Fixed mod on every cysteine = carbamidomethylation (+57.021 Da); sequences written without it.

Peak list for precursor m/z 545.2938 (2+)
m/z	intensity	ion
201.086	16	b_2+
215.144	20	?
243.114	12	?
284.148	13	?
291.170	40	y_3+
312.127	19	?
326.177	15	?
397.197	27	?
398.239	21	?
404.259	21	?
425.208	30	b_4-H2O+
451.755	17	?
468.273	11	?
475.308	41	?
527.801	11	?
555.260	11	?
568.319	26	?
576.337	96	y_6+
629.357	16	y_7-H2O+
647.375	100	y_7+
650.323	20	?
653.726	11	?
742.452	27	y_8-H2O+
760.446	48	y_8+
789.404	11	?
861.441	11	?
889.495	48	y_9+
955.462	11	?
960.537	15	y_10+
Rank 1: EAELATALSGK
Confidence: secure, 99%
Calculated mass: 1088.5714 Da
Precursor error: +1.6 ppm
Share of listed intensity explained: 57%
Bond coverage: 6 of 10
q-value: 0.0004
Protein match: Lamin-B3 (lmnb3.L, P10999)
Species: Xenopus laevis
Neutral mass: 1088.573 Da

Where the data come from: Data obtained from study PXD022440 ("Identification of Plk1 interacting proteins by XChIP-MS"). Sample organism: Xenopus laevis. Experimental condition: material: chromatin immunoprecipitate from sperm nuclei replicated in egg extract; extract: formaldehyde cross-linked chromatin immunoprecipitation, in-gel tryptic digest. The peptides result from digestion with trypsin. For these measurements the instrument was TripleTOF 4600.